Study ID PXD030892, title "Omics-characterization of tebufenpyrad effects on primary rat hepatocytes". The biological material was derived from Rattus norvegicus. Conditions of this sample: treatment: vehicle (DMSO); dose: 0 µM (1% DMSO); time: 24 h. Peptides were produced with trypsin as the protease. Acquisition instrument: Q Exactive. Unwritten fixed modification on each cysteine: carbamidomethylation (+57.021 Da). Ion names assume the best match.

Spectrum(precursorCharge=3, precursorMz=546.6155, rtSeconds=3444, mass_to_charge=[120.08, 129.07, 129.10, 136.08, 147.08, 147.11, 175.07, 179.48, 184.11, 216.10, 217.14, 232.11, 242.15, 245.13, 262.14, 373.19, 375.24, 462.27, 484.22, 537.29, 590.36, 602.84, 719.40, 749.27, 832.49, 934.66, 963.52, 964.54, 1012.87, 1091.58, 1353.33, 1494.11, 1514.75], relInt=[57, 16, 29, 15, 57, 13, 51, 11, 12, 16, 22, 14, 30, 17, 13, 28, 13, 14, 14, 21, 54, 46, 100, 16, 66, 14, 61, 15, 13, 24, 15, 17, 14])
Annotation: 147.11: y1 +K, 590.36: y5, 719.40: y6 +E, 832.49: y7 +L, 963.52: y8 +M, 1091.58: y9 +Q, 602.84: y10 2+ +L, 175.07: b2 +SS, 129.10: y1-H2O, 537.29: y9-H2O 2+, 147.08: a2, 216.10: internal-SQ, 217.14: internal-ML-CO, 242.15: internal-LQ, 245.13: internal-ML, 373.19: internal-QML
Peptide: SSQMLQMLESSLRK
Conf.: 99%
Close rivals: none
Modified residues: none | Monoisotopic mass: 1636.8277 Da | Error: -1.8 ppm | Bond coverage: 8 of 13 | Protein match: Glycine N-acyltransferase-like protein (Glyatl1, B1H250) | Location: 6-19 | Precursor neutral mass: 1636.825 Da | Order not shown by the fragments: Q3-M4, S10-R13